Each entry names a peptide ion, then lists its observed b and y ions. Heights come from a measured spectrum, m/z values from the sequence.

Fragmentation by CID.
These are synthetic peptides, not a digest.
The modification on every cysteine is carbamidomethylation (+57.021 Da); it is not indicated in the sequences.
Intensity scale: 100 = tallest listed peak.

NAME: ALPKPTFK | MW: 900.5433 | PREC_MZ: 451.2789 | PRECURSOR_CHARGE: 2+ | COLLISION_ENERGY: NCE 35
185.128 <6> b_2
359.218 <100> y_6^2
415.760 <1> y_7^2
492.282 <7> y_4
620.377 <1> y_5
717.429 <39> y_6
755.445 <2> b_7

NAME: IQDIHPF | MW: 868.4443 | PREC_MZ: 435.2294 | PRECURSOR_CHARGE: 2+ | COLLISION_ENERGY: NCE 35
242.150 <33> b_2
257.145 <2> y_4^2
263.139 <13> y_2
304.164 <3> b_5^2
357.177 <45> b_3
378.687 <12> y_6^2
400.198 <5> y_3
513.282 <15> y_4
607.320 <16> b_5
628.309 <100> y_5
756.367 <13> y_6

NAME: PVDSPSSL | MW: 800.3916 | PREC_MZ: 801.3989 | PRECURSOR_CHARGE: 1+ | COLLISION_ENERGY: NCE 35
306.166 <3> y_3
312.155 <14> b_3
399.187 <55> b_4
403.219 <100> y_4
490.251 <37> y_5
496.240 <15> b_5
583.272 <18> b_6
605.278 <11> y_6
670.304 <39> b_7
704.346 <3> y_7

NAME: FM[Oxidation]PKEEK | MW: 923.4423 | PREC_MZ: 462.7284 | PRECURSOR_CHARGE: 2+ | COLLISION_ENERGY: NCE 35
147.113 <2> y_1
276.155 <17> y_2
295.111 <21> b_2
315.676 <2> y_5^2
389.194 <6> y_6^2
405.198 <3> y_3
520.259 <2> b_4
630.346 <100> y_5
649.301 <31> b_5
777.381 <1> y_6
778.344 <6> b_6